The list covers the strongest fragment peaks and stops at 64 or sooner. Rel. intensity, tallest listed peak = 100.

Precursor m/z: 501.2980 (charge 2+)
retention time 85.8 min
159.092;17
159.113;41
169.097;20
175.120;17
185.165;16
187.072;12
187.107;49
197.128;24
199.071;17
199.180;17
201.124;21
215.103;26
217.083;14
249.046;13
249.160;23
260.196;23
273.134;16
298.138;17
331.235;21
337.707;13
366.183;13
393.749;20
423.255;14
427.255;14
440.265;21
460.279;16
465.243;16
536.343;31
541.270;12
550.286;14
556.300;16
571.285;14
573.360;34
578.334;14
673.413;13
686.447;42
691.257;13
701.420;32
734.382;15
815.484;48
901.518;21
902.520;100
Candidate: VSEILEAIK
Probability: 0.99
Competing matches: n/a
Mods: none | Monoisotopic mass: 1000.5805 Da | Share of listed intensity explained: 48% | Protein match: Probable DNA double-strand break repair Rad50 ATPase (rad50, O67124) | Location: 931-939
Marked peaks:
m/z 902.520: y8
m/z 187.107: b2
m/z 815.484: y7
m/z 686.447: y6
m/z 159.113: a2
m/z 573.360: y5
m/z 260.196: y2
m/z 331.235: y3
m/z 169.097: b2-H2O
m/z 199.071: internal-SE-H2O
m/z 298.138: b3-H2O
m/z 460.279: y4
m/z 217.083: internal-SE
m/z 427.255: internal-ILEA

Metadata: Species sampled: Aquifex aeolicus. Sample conditions: strain: VF5; material: cells; medium: SME mineral medium with H2/CO2 and thiosulfate; time: late exponential phase; extract: soluble fraction. Protease for the digest: trypsin. Peptides were fragmented with HCD and the spectra were recorded on Q Exactive.